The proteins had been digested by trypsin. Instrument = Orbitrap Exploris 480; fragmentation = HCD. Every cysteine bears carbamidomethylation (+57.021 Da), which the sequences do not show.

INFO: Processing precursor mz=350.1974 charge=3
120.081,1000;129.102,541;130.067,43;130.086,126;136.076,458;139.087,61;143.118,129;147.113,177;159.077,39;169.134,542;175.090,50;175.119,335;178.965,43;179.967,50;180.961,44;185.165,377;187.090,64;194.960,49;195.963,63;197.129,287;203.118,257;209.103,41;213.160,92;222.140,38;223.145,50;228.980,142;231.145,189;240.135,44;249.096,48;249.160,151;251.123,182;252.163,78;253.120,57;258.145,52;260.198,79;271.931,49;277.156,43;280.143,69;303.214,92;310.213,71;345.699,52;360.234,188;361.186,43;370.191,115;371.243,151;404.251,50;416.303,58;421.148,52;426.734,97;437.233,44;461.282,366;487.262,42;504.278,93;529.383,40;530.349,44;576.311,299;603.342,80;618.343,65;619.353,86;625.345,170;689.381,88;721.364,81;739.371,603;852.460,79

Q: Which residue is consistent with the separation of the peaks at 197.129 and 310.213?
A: The gap equals 113.084 and corresponds to leucine or isoleucine (L/I), which has a residue mass of 113.084.

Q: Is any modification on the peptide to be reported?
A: No, nothing to report.

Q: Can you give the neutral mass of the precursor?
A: The value is 1047.570 Da, the product of (m/z − 1.00728) and 3.

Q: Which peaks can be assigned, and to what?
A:
136.076	Y immonium
159.077	int TG
169.134	a2+
175.119	y1+
185.165	int VI-CO
197.129	b2+
213.160	int VI
222.140	y4-H2O++
231.145	y4++
249.160	int IY-CO
277.156	int IY
280.143	y5-NH3++
303.214	y2+
310.213	b3+
360.234	y3+
361.186	y6-H2O++
370.191	y6++
426.734	y7++
461.282	y4+
576.311	y5+
721.364	y6-H2O+
739.371	y6+
852.460	y7+

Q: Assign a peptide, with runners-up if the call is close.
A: PVIYDTGKR
How sure: 0.99